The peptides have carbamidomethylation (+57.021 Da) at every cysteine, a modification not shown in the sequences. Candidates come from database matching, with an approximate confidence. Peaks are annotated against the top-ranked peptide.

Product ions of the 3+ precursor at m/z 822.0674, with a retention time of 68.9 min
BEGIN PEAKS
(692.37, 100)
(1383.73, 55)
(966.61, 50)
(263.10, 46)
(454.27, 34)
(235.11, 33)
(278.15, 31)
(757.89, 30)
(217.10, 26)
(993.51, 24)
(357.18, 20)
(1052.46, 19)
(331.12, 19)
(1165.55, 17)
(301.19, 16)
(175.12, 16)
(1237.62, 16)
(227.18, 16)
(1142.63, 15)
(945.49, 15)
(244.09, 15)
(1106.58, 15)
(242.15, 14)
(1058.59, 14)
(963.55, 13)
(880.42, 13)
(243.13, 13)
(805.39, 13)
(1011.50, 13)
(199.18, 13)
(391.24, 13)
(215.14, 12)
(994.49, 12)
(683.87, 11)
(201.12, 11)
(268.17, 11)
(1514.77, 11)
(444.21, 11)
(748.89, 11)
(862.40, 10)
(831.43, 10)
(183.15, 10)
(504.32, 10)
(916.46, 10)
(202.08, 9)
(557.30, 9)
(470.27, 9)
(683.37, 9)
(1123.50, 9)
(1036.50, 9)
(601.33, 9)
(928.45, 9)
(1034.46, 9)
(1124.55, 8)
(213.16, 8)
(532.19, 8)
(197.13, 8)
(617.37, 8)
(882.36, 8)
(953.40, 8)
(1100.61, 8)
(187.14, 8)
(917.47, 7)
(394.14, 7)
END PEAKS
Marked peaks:
- 278.15: y2 +MK
- 391.24: y3 +L
- 504.32: y4 +L
- 963.55: y9
- 1100.61: y10 +H
- 1383.73: y13 +PGE
- 692.37: y13^2+
- 1514.77: y14 +M
- 757.89: y14^2+
- 263.10: b2 +FD
- 394.14: b3 +M
- 683.37: y13-18^2+
- 748.89: y14-18^2+
- 235.11: a2
- 331.12: internal SNE
- 357.18: internal NEL
- 444.21: internal SNEL
- 470.27: internal NELL
- 683.87: y13-18^2+ iso1
Match: FDMSNELLMPGEHTSATVLLMK (0.90)
Formula: C107H174N26O34S3; Calculated mass: 2463.1848 Da; Share of listed intensity explained: 42%; Bond coverage: 9 of 21; Observed mass: 2463.180 Da; Order not fixed by the main ion series: F1-D2, S4-L8, P10-E12, T14-V18, M21-K22

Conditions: Cleaved with trypsin. Method used for fragmentation: HCD.